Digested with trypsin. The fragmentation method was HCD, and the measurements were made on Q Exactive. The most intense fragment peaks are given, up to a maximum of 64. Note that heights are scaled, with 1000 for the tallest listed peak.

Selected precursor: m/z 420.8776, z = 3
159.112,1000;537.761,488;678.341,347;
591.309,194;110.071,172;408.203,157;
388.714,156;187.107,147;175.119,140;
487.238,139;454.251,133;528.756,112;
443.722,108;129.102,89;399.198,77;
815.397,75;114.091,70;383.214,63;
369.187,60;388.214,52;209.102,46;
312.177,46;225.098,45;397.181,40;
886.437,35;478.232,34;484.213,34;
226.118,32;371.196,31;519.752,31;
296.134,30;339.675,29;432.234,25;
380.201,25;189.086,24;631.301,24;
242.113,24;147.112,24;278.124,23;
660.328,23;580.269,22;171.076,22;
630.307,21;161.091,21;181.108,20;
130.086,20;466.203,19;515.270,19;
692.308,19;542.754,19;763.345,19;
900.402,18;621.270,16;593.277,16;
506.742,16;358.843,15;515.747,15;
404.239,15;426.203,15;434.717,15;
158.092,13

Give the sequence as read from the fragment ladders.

Precursor (3+) at m/z 420.8776: neutral mass 1259.611 Da.

y-ion ladder, read starting at the C-terminus, from H2O plus a proton (19.018):
y1 175.119: +156.101 = R
y2 312.177: +137.058 = H
y3 383.214: +71.037 = A
y4 454.251: +71.037 = A
y5 591.309: +137.058 = H
y6 678.341: +87.032 = S
y7 815.397: +137.056 = H
y8 886.437: +71.040 = A
Gap between the last y ion and the whole peptide (MH+): 374.18 = a gap that this step does not resolve

Reading, N- to C-terminus: [gap 374.18]AHSHAAHR (unresolved stretches are given as masses).

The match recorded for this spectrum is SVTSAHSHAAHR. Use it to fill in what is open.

The gap of 374.18 is SVTS, calculated 374.180.
Peptide mass: 1259.612 Da (calculated).

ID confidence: very strong, 99%
Labelled peaks:
- H immonium, 110.07
- y1-NH3, 158.09
- a2, 159.11
- internal TS-CO, 161.09
- internal TS-H2O, 171.08
- y1, 175.12
- internal AH-CO, 181.11
- b2, 187.11
- internal TS, 189.09
- internal AH, 209.10
- internal HS, 225.10
- internal SAH-H2O, 278.12
- internal SAH, 296.13
- y2, 312.18
- y6 2+, 339.68
- y10 3+, 358.84
- y3, 383.21
- internal TSAH, 397.18
- y7-H2O 2+, 399.20
- y7 2+, 408.20
- y8-H2O 2+, 434.72
- y8 2+, 443.72
- y4, 454.25
- y9-H2O 2+, 478.23
- y9 2+, 487.24
- y10-H2O 2+, 528.76
- y10 2+, 537.76
- y5, 591.31
- y6-H2O, 660.33
- y6, 678.34
- y7, 815.40
- y8, 886.44